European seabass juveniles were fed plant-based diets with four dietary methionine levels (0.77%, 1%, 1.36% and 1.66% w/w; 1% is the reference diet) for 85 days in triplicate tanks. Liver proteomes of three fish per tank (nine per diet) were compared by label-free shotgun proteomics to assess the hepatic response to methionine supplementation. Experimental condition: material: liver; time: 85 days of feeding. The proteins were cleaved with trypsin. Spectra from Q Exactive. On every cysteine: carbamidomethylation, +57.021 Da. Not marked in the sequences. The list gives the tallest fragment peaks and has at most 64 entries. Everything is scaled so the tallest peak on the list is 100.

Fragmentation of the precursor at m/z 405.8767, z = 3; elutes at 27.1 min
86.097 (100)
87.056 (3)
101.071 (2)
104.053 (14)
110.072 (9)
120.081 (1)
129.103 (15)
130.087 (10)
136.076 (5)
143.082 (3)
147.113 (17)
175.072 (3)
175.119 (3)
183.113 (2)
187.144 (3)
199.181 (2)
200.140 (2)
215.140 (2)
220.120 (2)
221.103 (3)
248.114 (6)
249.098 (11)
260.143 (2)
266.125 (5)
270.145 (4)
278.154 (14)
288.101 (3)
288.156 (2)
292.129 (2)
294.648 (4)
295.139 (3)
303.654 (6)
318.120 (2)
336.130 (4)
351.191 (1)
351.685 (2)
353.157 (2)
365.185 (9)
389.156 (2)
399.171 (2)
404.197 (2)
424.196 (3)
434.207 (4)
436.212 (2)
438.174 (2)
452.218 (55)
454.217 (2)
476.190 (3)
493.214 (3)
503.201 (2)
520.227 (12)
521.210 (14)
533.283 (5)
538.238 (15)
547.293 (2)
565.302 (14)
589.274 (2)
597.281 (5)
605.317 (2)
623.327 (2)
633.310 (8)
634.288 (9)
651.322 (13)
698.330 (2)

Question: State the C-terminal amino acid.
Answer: K = lysine.

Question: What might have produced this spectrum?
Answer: QHSANLISSMK - 0.99

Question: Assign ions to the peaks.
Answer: 147.113 [y1], 278.154 [y2], 365.185 [y3], 452.218 [y4], 565.302 [y5], 266.125 [b2], 353.157 [b3], 424.196 [b4], 538.238 [b5], 651.322 [b6], 129.103 [y1-H2O], 130.087 [y1-NH3], 260.143 [y2-H2O], 434.207 [y4-H2O], 547.293 [y5-H2O], 248.114 [b2-H2O], 249.098 [b2-NH3], 336.130 [b3-NH3], 520.227 [b5-H2O], 521.210 [b5-NH3], 633.310 [b6-H2O], 101.071 [a1], 623.327 [a6], 175.072 [internal SS], 270.145 [internal ISS-H2O], 288.156 [internal ISS], 86.097 [Imm-L/I], 87.056 [Imm-N], 104.053 [Imm-M], 110.072 [Imm-H]